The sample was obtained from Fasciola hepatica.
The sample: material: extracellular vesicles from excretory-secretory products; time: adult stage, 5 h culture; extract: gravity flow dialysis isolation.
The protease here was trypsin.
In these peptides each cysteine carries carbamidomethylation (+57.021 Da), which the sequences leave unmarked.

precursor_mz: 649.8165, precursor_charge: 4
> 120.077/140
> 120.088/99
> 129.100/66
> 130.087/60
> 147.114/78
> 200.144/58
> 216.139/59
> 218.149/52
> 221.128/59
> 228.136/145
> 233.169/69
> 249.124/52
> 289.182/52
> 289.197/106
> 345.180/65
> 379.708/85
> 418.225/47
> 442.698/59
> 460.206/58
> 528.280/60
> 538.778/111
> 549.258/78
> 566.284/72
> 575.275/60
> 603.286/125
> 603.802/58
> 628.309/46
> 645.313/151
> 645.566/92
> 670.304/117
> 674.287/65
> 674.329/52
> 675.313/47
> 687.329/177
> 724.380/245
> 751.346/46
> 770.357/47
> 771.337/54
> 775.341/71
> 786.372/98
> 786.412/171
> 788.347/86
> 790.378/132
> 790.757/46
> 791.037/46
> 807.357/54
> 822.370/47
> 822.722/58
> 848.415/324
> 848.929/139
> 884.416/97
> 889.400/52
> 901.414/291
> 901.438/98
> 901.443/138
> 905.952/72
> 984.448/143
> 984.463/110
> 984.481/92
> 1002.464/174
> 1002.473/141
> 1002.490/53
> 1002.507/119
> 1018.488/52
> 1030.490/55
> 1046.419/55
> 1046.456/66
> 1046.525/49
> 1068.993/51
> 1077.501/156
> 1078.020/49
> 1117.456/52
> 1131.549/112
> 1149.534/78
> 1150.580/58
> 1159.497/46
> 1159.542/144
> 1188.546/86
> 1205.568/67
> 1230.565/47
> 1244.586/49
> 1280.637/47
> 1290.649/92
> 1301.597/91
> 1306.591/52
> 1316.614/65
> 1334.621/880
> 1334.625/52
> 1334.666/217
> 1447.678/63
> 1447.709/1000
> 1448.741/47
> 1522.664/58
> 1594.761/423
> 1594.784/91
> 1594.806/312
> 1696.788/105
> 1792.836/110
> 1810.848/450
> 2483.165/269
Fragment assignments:
y(1): 147.114
y(2): 218.149
y(3): 289.182
y(4): 418.225
y(7): 807.357
y(9)(2+): 538.778
y(10): 1205.568
y(10)(2+): 603.286
y(11): 1334.625
y(12): 1447.709
y(13): 1594.784
y(14)(2+): 848.415
y(15): 1810.848
y(18)(2+): 1077.501
y(20)(3+): 790.378
y(21): 2483.165
b(2): 228.136
b(6): 687.329
b(7): 786.412
b(8): 901.438
b(9): 1002.473
b(10): 1149.534
b(10)(2+): 575.275
y(1)-NH3: 130.087
y(10)-NH3: 1188.546
y(11)-H2O: 1316.614
y(15)-H2O: 1792.836
y(18)-NH3(2+): 1068.993
b(6)-NH3: 670.304
b(8)-NH3: 884.416
b(8)-NH3(2+): 442.698
b(9)-H2O: 984.463
b(10)-H2O: 1131.549
prec-H2O(4+): 645.313
prec-NH3(4+): 645.566
internal-TF-CO: 221.128
internal-TF: 249.124
internal-SKE: 345.180
internal-SKED: 460.206
internal-EELR: 528.280
Interpretation: LNSKEDVDTFIEELREEMEAAK
Confidence: confident, 99%
Error: -0.2 ppm
Explained intensity: 46%
Bonds covered: 16 of 21
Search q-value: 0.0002